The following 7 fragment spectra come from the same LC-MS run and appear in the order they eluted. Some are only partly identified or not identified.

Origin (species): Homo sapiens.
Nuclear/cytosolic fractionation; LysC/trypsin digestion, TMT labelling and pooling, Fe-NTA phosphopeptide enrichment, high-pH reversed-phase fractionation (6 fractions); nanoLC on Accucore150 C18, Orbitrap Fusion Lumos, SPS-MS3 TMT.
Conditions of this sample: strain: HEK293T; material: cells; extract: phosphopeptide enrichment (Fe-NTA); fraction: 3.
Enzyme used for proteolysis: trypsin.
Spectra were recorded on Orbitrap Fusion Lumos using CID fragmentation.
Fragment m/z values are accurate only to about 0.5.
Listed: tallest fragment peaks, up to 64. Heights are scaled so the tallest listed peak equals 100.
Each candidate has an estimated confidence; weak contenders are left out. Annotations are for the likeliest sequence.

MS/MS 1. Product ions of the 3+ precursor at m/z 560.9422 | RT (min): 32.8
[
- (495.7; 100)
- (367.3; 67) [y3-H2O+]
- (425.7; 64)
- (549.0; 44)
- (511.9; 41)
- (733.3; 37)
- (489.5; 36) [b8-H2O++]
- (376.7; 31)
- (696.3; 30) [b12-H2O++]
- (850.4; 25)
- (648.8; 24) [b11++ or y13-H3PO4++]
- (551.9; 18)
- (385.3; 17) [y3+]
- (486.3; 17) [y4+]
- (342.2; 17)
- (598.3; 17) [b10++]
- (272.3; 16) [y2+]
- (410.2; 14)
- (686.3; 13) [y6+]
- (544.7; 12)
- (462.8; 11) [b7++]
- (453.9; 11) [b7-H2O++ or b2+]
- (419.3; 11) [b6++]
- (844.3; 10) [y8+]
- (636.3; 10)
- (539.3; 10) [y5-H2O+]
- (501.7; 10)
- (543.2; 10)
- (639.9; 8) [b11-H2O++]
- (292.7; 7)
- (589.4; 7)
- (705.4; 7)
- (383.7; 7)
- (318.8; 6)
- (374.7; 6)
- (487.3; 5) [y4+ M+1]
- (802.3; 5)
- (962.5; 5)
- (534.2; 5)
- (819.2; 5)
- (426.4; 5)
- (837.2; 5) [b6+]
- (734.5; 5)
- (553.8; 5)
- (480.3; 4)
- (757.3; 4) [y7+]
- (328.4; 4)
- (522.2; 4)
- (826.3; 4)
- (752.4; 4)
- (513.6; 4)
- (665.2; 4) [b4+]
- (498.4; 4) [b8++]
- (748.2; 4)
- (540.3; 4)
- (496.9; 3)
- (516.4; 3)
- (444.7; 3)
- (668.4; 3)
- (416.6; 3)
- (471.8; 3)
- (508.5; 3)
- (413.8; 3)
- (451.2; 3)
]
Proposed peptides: {"[TMT6plex]-GS[Phospho]PNTASAEATLPR": "90%"}
Error: -2.1 ppm | Order not fixed by the main ion series: G1-N4, T5-A6, E9-A10, P13-R14

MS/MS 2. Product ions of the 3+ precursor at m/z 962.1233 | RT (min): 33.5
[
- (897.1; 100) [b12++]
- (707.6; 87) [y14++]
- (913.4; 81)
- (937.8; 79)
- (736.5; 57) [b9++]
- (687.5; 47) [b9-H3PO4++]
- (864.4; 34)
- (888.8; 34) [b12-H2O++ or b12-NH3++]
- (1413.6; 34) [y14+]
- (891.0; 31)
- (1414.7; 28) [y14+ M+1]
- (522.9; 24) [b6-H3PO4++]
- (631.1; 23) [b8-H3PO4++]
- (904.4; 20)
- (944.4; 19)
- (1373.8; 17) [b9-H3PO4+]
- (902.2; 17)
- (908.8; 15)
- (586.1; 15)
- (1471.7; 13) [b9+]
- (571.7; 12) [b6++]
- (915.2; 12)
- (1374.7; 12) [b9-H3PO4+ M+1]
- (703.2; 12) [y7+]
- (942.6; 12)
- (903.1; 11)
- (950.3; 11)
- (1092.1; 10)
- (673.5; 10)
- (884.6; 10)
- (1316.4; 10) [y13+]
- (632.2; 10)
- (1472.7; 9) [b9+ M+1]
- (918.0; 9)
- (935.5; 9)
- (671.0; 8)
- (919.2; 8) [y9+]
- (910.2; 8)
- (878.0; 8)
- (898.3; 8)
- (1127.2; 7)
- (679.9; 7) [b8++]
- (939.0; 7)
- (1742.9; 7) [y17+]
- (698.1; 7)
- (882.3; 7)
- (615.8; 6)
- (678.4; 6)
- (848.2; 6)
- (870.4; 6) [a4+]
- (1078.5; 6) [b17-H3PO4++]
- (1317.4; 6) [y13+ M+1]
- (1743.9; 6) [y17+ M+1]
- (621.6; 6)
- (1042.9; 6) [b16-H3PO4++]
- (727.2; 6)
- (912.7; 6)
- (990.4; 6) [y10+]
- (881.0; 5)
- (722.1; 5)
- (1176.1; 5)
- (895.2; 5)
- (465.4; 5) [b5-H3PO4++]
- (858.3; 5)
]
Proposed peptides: {"[TMT6plex]-GSK[TMT6plex]S[Phospho]EDSELPPQTASEAPSEGSR": "50%", "[TMT6plex]-GS[Phospho]K[TMT6plex]SEDSELPPQTASEAPSEGSR": "45%"}

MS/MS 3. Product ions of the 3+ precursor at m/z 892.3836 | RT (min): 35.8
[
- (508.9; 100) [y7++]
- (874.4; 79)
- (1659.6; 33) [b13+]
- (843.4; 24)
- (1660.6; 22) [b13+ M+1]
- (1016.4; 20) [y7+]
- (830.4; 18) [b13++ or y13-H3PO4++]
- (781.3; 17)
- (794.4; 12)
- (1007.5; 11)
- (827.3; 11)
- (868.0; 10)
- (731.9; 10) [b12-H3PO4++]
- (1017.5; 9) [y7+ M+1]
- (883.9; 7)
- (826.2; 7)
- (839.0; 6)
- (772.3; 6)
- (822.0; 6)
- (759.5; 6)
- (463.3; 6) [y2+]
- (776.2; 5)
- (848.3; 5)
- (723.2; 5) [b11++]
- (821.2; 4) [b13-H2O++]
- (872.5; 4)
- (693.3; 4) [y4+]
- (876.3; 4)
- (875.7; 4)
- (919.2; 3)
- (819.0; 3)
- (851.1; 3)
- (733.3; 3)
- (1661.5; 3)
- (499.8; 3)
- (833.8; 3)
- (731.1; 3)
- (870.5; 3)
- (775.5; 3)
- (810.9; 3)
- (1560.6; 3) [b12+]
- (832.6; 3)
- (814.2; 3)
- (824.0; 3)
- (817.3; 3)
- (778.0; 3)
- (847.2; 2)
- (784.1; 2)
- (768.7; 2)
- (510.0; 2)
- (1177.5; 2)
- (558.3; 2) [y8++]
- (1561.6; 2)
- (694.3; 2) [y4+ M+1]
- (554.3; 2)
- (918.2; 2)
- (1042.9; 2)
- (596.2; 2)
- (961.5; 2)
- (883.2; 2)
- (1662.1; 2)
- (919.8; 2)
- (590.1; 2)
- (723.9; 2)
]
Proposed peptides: {"[TMT6plex]-GSSEQAES[Phospho]DNMDVPPEDDSK[TMT6plex]": "80%", "something unlisted": "20%"}

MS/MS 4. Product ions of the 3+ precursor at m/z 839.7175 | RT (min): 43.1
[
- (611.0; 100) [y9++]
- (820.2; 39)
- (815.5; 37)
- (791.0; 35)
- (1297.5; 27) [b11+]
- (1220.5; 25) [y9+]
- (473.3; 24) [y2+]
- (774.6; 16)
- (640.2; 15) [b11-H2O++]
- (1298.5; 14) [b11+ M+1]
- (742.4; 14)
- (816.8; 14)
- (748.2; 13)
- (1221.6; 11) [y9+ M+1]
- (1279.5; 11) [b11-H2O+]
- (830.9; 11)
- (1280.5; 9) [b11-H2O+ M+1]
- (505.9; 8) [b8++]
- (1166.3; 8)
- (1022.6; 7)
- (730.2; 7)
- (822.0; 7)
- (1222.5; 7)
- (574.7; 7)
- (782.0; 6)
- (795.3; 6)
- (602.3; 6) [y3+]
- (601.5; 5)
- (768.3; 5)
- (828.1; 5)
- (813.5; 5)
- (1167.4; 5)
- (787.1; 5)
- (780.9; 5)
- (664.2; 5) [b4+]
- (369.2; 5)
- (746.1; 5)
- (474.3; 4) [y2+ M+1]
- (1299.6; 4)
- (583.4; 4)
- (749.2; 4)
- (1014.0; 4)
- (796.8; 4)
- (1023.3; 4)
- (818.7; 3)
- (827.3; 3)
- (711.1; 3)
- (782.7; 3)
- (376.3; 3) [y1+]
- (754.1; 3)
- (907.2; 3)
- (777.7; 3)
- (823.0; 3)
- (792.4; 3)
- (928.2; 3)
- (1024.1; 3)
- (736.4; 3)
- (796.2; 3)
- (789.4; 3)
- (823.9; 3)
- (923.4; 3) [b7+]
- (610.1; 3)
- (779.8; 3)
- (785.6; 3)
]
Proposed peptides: {"[TMT6plex]-AS[Phospho]PVGSDSSSIPDDM[Oxidation]GSEPK[TMT6plex]": "75%", "[TMT6plex]-ASPVGS[Phospho]DSSSIPDDM[Oxidation]GSEPK[TMT6plex]": "10%", "something unlisted": "15%"}

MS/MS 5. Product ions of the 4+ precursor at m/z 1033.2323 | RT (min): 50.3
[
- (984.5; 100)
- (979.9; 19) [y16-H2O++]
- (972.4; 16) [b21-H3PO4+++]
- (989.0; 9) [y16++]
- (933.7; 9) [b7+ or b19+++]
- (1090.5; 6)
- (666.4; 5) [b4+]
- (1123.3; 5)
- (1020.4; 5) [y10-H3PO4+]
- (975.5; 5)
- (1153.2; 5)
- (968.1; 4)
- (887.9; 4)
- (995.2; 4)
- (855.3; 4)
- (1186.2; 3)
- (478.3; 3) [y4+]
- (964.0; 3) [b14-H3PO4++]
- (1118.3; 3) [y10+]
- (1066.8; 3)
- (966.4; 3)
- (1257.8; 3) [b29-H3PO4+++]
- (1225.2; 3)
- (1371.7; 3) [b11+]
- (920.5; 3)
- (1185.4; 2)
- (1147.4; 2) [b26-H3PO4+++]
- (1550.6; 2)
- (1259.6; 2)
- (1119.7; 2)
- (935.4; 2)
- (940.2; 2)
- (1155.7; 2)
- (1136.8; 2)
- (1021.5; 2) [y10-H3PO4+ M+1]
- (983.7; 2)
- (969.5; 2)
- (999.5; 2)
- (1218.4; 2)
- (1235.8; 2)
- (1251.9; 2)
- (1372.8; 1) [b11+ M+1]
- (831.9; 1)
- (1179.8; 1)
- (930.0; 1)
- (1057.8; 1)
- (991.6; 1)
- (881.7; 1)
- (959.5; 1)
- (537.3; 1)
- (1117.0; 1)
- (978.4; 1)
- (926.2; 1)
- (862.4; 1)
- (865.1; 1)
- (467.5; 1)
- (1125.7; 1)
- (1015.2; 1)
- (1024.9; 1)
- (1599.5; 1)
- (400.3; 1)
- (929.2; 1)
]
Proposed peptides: {"[TMT6plex]-VAHEPVAPPEDK[TMT6plex]ES[Phospho]ESEAK[TMT6plex]VDGETAS[Phospho]DSESR": "35%", "[TMT6plex]-VAHEPVAPPEDK[TMT6plex]ES[Phospho]ESEAK[TMT6plex]VDGET[Phospho]ASDSESR": "20%", "[TMT6plex]-VAHEPVAPPEDK[TMT6plex]ESES[Phospho]EAK[TMT6plex]VDGETAS[Phospho]DSESR": "10%", "[TMT6plex]-VAHEPVAPPEDK[TMT6plex]ES[Phospho]ESEAK[TMT6plex]VDGETASDS[Phospho]ESR": "10%", "something unlisted": "25%"}

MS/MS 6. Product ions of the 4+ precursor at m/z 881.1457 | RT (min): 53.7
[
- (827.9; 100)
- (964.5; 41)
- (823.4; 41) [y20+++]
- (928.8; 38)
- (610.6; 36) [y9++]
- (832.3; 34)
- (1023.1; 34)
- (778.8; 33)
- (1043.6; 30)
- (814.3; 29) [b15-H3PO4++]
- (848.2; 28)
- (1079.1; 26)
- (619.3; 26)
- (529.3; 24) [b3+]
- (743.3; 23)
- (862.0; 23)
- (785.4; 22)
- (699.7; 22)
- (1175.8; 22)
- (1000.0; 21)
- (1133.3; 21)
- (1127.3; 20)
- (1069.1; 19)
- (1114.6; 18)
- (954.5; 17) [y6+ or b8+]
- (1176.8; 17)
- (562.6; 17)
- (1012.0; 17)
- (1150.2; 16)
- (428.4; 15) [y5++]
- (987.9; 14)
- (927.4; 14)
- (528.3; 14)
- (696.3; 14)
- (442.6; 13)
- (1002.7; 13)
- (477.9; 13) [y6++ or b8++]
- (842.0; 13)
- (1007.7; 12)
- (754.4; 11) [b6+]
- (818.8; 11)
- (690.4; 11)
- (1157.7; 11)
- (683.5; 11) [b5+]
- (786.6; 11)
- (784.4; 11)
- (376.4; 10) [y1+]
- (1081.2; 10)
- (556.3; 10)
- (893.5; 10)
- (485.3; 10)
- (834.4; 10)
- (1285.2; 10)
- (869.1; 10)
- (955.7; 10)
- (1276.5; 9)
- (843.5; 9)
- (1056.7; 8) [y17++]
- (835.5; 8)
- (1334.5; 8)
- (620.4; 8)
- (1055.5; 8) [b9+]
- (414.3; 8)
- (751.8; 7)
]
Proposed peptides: {"[TMT6plex]-VAEPGAEATS[Phospho]STGEES[Phospho]GSEHPPAVPMHNK[TMT6plex]": "20%", "[TMT6plex]-VAEPGAEATSS[Phospho]TGEES[Phospho]GSEHPPAVPMHNK[TMT6plex]": "15%", "[TMT6plex]-VAEPGAEATS[Phospho]STGEESGS[Phospho]EHPPAVPMHNK[TMT6plex]": "10%", "[TMT6plex]-VAEPGAEATSST[Phospho]GEES[Phospho]GSEHPPAVPMHNK[TMT6plex]": "10%", "something unlisted": "45%"}

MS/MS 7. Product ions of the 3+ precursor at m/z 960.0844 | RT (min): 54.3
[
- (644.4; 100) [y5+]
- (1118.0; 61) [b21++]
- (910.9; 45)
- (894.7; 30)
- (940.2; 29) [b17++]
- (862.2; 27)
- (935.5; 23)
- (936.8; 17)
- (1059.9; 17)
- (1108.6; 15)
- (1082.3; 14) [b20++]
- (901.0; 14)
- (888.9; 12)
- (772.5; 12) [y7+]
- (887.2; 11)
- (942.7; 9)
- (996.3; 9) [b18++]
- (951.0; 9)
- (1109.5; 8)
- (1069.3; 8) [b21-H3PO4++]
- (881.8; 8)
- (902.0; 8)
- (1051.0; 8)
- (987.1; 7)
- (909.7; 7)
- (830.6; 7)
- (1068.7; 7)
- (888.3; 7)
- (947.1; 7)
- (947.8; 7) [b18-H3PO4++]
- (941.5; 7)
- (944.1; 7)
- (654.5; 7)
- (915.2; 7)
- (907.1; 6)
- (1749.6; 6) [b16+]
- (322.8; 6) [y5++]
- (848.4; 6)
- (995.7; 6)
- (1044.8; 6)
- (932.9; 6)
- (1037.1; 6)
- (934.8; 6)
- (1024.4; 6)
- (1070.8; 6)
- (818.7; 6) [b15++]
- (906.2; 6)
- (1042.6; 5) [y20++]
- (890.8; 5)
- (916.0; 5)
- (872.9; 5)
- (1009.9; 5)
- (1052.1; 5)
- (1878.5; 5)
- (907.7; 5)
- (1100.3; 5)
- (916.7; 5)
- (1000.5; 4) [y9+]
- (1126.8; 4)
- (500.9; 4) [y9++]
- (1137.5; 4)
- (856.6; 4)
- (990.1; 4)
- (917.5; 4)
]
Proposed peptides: {"[TMT6plex]-C[Carbamidomethyl]SSSSGGGS[Phospho]SGDEDGLELDGAPGGGK[TMT6plex]": "45%", "[TMT6plex]-C[Carbamidomethyl]SSSSGGGSS[Phospho]GDEDGLELDGAPGGGK[TMT6plex]": "30%", "[TMT6plex]-C[Carbamidomethyl]SSS[Phospho]SGGGSSGDEDGLELDGAPGGGK[TMT6plex]": "5%", "[TMT6plex]-C[Carbamidomethyl]SSSS[Phospho]GGGSSGDEDGLELDGAPGGGK[TMT6plex]": "5%"}